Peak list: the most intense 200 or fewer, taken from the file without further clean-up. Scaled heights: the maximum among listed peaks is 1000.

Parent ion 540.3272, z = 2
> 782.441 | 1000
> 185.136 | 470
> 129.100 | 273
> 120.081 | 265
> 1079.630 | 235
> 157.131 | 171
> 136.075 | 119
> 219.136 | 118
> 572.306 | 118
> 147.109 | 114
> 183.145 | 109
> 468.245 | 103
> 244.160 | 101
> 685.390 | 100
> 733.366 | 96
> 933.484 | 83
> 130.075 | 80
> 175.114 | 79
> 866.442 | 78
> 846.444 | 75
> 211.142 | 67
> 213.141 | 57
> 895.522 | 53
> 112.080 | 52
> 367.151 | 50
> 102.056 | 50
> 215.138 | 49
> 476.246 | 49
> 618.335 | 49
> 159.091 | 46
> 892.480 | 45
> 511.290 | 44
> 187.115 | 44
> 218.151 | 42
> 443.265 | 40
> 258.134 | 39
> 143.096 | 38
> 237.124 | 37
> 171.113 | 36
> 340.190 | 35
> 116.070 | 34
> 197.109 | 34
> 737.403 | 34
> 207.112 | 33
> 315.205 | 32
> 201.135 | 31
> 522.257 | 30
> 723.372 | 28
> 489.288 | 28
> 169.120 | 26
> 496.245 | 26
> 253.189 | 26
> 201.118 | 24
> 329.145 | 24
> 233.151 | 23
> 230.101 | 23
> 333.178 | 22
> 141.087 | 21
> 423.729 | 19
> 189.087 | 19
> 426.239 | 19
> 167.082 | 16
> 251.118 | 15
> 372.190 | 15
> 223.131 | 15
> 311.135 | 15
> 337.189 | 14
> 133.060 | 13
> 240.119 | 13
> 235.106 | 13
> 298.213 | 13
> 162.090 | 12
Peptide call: IAIPIEQAPK (confident, 98%)
Modifications: none | Formula: C50H86N12O14 | Mass error: +1.1 ppm | Matched intensity: 33% | Bonds covered: 6 of 9 | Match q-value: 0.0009 | Specificity: one end was not made by the enzyme | Order taken from the database: I1-A2, A8-K10
Annotation:
102.056,E immonium
157.131,a2
298.213,b3
311.135,internal-EQA-H2O
315.205,y3
329.145,internal-EQA
340.190,internal-PIE
426.239,y4-NH3
443.265,y4
468.245,internal-PIEQ
572.306,y5
685.390,y6
782.441,y7
895.522,y8

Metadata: The protein sample was treated with trypsin for digestion.